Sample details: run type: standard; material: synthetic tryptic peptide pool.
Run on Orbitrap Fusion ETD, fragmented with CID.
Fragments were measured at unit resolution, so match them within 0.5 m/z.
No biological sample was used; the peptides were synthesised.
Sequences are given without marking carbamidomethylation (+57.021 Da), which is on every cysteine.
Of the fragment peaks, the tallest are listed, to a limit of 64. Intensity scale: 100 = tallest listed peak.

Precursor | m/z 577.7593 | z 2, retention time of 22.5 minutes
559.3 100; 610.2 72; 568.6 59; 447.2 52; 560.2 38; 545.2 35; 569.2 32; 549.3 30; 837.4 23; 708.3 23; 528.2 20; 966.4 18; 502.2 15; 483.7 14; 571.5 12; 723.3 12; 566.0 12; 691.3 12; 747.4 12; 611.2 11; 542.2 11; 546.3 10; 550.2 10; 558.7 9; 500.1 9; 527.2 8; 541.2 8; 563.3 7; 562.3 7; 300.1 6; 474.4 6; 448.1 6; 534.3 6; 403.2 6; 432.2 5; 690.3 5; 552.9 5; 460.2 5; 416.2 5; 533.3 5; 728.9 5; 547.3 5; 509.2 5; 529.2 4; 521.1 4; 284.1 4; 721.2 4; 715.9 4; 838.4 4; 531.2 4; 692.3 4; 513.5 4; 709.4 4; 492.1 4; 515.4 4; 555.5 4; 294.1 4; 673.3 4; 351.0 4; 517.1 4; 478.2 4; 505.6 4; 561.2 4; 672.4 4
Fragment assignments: 284.1 -> y(2) +QH, 447.2 -> y(3) +Y, 610.2 -> y(4) +Y, 723.3 -> y(5) +L, 837.4 -> y(6) +N, 966.4 -> y(7) +E, 483.7 -> y(7)++, 432.2 -> b(4), 545.2 -> b(5) +L, 708.3 -> b(6) +Y, 300.1 -> b(3)-H2O, 527.2 -> b(5)-H2O, 528.2 -> b(5)-NH3, 690.3 -> b(6)-H2O, 691.3 -> b(6)-NH3, 568.6 -> p-H2O++, 448.1 -> y(3) 13C, 529.2 -> b(5)-NH3 13C, 546.3 -> b(5) 13C, 611.2 -> y(4) 13C, 692.3 -> b(6)-NH3 13C, 709.4 -> b(6) 13C, 838.4 -> y(6) 13C
Match: STENLYYQH - almost certain
Modifications: none
Elemental formula: C51H71N13O18
Precursor mass error: +0.0 ppm
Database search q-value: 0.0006
Neutral mass: 1153.504 Da